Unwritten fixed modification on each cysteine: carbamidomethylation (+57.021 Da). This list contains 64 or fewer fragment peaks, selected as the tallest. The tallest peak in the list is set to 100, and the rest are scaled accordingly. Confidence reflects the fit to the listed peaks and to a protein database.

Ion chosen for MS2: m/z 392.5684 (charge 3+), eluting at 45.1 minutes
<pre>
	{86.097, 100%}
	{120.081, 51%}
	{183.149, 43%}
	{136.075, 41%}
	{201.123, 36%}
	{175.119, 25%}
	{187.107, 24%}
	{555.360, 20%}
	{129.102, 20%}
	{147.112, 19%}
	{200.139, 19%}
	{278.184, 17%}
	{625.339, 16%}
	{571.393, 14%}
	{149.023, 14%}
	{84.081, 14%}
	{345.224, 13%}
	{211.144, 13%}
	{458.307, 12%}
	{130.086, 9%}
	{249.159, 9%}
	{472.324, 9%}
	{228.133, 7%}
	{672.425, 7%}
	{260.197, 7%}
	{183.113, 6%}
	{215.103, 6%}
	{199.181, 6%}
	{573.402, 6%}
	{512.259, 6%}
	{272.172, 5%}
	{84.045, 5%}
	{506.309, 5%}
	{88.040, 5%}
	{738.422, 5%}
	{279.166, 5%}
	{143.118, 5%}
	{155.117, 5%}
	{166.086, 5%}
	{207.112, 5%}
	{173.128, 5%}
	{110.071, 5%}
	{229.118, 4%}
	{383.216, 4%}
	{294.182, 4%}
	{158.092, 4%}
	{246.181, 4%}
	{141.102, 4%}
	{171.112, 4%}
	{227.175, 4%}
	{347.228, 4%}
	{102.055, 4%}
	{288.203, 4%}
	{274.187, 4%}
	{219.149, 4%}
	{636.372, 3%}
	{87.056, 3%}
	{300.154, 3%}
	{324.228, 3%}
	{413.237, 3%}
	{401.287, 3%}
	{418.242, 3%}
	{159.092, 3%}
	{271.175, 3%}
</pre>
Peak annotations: 175.119 -> y_1; 383.216 -> y_3; 512.259 -> y_4; 625.339 -> y_5; 738.422 -> y_6; 418.242 -> y_7++; 279.166 -> y_7+++; 228.133 -> b_2; 158.092 -> y_1-NH3; 87.056 -> a_1; 200.139 -> a_2; 324.228 -> int. LIP; 84.045 -> imm E-H2O; 86.097 -> imm L/I; 102.055 -> imm E; 110.071 -> imm H
Proposed peptides:
1. NLIPILEAHR 99%
Mods: none; Precursor mass error: +1.0 ppm; Backbone bonds with an ion: 7 of 9; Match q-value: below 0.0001; Taxon: Homo sapiens

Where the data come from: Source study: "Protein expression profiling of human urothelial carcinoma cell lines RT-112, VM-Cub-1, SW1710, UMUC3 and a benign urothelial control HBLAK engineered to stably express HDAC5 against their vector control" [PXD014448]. Sample from Homo sapiens. The sample: strain: HBLAK; material: cultured cells; genotype: empty vector control; health: benign urothelial; medium: CnT-Prime epithelial culture medium. Protease: trypsin. Acquisition details: instrument Q Exactive, fragmentation HCD.